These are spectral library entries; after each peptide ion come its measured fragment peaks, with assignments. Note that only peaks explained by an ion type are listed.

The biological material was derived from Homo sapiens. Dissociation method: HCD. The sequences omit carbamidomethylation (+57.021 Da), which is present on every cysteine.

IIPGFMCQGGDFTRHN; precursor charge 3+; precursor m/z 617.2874
101.072 9 immonium Q
104.053 12 immonium M
110.072 26 immonium H
120.081 43 immonium F
127.087 9 PG-CO internal
133.061 8 y1
155.082 39 PG internal
199.181 100 a2
227.176 29 b2
270.121 12 y2
302.150 45 PGF internal
337.673 9 y5++
433.191 14 PGFM internal
527.272 13 y4
541.898 44 y14+++
593.220 8 PGFMC internal
596.250 16 y10++
661.773 18 y11++
674.337 24 y5
735.300 13 y12++
755.304 17 y13-NH3++
763.815 31 y13++
789.363 13 y6
803.828 18 y14-NH3++
812.343 60 y14++
846.380 14 y7
886.371 11 y8-NH3
903.406 36 y8
1014.439 11 y9-NH3
1031.457 13 y9
1191.495 17 y10
Confidence: 99%

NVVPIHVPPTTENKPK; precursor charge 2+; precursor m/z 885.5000
110.072 10 immonium H
129.103 6 y1-H2O
186.125 8 a2
209.141 2 HV-CO internal
214.120 15 b2
226.156 4 y2-H2O
237.136 7 HV internal
244.166 12 y2
313.188 8 b3
348.205 18 PIH internal
447.274 23 VPIH internal
486.306 4 y4
506.285 4 y9++
624.346 2 y11++
640.296 3 PPTTEN internal
660.384 9 b6
729.410 27 y13++
759.453 14 b7
778.945 5 y14++
876.992 4 precursor-NH3++
914.497 5 y8
993.543 5 y9-H2O
994.532 7 y9-NH3
1011.552 100 y9
1110.622 12 y10
1247.696 7 y11
1457.831 14 y13
Confidence: 99%

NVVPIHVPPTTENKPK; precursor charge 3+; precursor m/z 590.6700
110.072 13 immonium H
129.103 9 y1-H2O
186.125 9 a2
214.120 4 b2
226.156 1 y2-H2O
244.167 9 y2
313.188 2 b3
348.205 29 PIH internal
350.220 3 IHV internal
447.273 45 VPIH internal
477.286 3 b9++
486.304 5 y4
486.612 3 y13+++
497.273 3 y9-H2O++
506.280 18 y9++
615.346 3 y5
624.342 6 y11++
640.299 3 PPTTEN internal
716.398 9 y6
720.407 3 y13-H2O++
720.900 1 y13-NH3++
729.410 21 y13++
742.424 3 b7-NH3
778.945 15 y14++
817.447 4 y7
914.495 9 y8
993.539 12 y9-H2O
994.529 9 y9-NH3
1011.551 100 y9
1110.616 9 y10
1247.687 2 y11
Confidence: 99%